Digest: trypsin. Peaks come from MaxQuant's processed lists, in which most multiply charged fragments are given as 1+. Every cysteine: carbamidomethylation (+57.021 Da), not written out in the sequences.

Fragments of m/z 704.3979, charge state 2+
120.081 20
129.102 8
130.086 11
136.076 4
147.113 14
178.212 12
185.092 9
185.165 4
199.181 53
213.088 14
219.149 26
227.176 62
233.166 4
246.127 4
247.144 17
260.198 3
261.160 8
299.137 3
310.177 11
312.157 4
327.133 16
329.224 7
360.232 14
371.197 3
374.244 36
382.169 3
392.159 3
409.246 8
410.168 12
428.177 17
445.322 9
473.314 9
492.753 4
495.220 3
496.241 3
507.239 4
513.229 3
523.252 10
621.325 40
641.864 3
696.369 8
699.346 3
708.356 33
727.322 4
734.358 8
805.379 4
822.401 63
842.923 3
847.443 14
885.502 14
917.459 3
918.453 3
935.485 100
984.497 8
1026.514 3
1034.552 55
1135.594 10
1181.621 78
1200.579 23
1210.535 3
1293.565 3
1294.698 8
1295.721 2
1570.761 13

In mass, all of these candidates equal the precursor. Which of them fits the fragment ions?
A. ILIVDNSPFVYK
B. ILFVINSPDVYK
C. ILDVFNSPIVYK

Pick B, ILFVINSPDVYK.

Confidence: high
Peaks accounted for: 120.08 (Imm-F) | 129.10 (y1-H2O) | 130.09 (y1-NH3) | 136.08 (Imm-Y) | 147.11 (y1) | 185.09 (SP internal) | 199.18 (a2) | 213.09 (PD internal) | 219.15 (FV-CO internal) | 227.18 (b2) | 233.17 (LF-CO internal) | 247.14 (FV internal) | 261.16 (LF internal) | 299.14 (NSP internal) | 310.18 (y2) | 312.16 (PDV internal) | 360.23 (LFV internal) | 374.24 (b3) | 409.25 (y3) | 473.31 (b4) | 621.33 (y5) | 708.36 (y6) | 805.38 (y7-NH3) | 822.40 (y7) | 918.45 (y8-NH3) | 935.49 (y8) | 1034.55 (y9) | 1181.62 (y10) | 1294.70 (y11)